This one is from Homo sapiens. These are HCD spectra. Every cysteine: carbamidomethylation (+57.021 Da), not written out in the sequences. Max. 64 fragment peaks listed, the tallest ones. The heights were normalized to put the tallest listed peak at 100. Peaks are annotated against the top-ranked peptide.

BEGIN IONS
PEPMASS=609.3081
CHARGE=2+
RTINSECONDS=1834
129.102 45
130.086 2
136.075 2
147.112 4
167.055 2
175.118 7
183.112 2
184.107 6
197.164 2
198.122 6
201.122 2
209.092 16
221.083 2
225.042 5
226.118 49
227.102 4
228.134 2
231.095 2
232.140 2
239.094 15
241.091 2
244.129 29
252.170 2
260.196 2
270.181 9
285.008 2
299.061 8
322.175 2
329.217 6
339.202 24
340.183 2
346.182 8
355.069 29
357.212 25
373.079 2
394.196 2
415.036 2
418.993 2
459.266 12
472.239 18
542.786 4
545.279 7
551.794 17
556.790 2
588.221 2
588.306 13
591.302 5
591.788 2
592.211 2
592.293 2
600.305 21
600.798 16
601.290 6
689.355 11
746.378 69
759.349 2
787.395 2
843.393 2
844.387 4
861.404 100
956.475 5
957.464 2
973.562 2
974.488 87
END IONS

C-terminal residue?
Arginine, symbol R.

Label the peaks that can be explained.
mz,ion
175.118,y1
226.118,b2-18
227.102,b2-17
228.134,int IN
231.095,int TE
232.140,y2
244.129,b2
329.217,a3
339.202,b3-18
340.183,b3-17
346.182,y3
357.212,b3
459.266,y4
472.239,b4
542.786,y10-18^2+
551.794,y10^2+
588.306,y5
600.305,p-18^2+
600.798,p-17^2+
689.355,y6
746.378,y7
759.349,b7
843.393,y8-18
861.404,y8
956.475,y9-18
957.464,y9-17
974.488,y9

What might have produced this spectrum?
DKLDGTEINGR
Conf.: 0.99
Alternative assignments: none

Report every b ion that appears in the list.
b2, b3, b4 and b7.

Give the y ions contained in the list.
y1, y2, y3, y4, y5, y6, y7, y8, y9 and y10.